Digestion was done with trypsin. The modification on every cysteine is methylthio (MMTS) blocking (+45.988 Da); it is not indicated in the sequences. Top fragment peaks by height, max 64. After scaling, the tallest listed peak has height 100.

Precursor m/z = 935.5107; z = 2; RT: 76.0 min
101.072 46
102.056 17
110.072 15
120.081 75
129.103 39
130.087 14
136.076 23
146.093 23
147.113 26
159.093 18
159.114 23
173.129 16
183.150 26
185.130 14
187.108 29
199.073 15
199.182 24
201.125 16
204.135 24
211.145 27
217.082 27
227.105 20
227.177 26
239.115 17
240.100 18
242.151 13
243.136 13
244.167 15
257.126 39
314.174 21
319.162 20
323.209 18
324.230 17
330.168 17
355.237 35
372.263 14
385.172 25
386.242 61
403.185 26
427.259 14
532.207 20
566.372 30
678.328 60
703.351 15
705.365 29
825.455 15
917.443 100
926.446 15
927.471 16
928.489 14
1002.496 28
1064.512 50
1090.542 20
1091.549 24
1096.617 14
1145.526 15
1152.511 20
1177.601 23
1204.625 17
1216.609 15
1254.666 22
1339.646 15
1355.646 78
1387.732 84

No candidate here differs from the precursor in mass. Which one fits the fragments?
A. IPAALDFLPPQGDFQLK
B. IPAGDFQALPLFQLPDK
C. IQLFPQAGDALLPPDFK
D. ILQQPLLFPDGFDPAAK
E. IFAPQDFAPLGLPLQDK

Option D. Tally of matched b and y ions: 2 for A, 2 for B, 3 for C, 9 for D and 1 for E.

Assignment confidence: 99%
Assigned peaks: imm. Q at 101.072, imm. F at 120.081, y1-18 at 129.103, y1-17 at 130.087, y1 at 147.113, a2 at 199.182, y2-17 at 201.125, b2 at 227.177, int(PLL) at 324.230, b3 at 355.237, y4 at 386.242, int(PDGFD) at 532.207, y7 at 705.365, y9 at 917.443, y10 at 1064.512, y11 at 1177.601, y13 at 1387.732